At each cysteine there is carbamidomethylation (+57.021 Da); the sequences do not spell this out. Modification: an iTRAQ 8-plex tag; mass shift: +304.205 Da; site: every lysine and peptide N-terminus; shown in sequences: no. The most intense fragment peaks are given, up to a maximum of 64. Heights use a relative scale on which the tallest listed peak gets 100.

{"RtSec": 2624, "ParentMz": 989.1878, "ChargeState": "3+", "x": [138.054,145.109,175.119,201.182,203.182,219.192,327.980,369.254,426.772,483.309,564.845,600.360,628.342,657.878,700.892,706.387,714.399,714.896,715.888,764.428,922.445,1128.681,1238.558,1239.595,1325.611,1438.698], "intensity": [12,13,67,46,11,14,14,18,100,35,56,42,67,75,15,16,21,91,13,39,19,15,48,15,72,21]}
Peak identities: y(1) = 175.119, b(1)^2+ = 369.254, b(2)^2+ = 426.772, b(3)^2+ = 483.309, b(4)^2+ = 564.845, b(5)^2+ = 600.360, y(6) = 628.342, b(6)^2+ = 657.878, b(7)-NH3^2+ = 706.387, b(7)^2+ = 714.896, b(8)^2+ = 764.428, y(8) = 922.445, b(4) = 1128.681, y(13) = 1325.611, y(14) = 1438.698
Peptide call: KDLYAN(+0.98)NVLSGGTTMYPGIADR, highly likely, 95%
Chemical formula: C116[13C]14H209N33[15N]2O41S
Error: -2.0 ppm
Share of listed intensity explained: 77%
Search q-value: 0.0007
Measured neutral mass: 2964.542 Da

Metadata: Protease for the digest: trypsin. MS instrument: Q Exactive.